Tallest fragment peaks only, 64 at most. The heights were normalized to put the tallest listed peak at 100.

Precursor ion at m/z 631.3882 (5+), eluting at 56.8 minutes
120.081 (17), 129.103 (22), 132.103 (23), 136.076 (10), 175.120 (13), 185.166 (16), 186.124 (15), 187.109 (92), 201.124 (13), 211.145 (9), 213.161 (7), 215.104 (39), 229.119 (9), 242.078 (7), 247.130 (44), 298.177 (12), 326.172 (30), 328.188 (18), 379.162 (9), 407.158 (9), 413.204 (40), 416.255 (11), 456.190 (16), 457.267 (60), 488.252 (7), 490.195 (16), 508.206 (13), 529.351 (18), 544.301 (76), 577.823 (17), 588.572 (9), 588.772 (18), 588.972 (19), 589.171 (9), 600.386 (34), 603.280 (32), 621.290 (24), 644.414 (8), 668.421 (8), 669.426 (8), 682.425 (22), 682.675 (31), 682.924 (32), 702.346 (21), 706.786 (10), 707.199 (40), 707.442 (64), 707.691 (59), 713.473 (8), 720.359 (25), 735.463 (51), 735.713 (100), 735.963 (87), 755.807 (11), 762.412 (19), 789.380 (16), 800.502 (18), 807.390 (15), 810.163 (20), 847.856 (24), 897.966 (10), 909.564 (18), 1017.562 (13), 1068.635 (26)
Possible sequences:
1) DVIVGKIYFLLVRIKIKHMEIDIIKR | high
Modifications: none | Molecular formula: C149H254N38O34S | Mass error: +0.3 ppm | Share of listed intensity explained: 27% | Bonds covered: 10 of 25 | Protein's organism: Homo sapiens | Precursor neutral mass: 3151.905 Da
Peak identities: a2+ (187.109) | b7-H2O+ (707.442) | b2+ (215.104) | y20+++ (847.856) | y19+++ (810.163) | y24^5 M+2 (588.972) | b3+ (328.188) | y24^5 M+1 (588.772) | y22+++ (909.564) | imm(F) (120.081) | y9++ (577.823) | y1+ (175.120) | b6-NH3++ (298.177) | y18+++ (755.807) | imm(Y) (136.076) | y17+++ (706.786) | y24^5 M+3 (589.171) | y24^5 (588.572) | y5+ (644.414)

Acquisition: Sampled organism(s): Homo sapiens. Digestion was done with trypsin. Acquired with HCD fragmentation.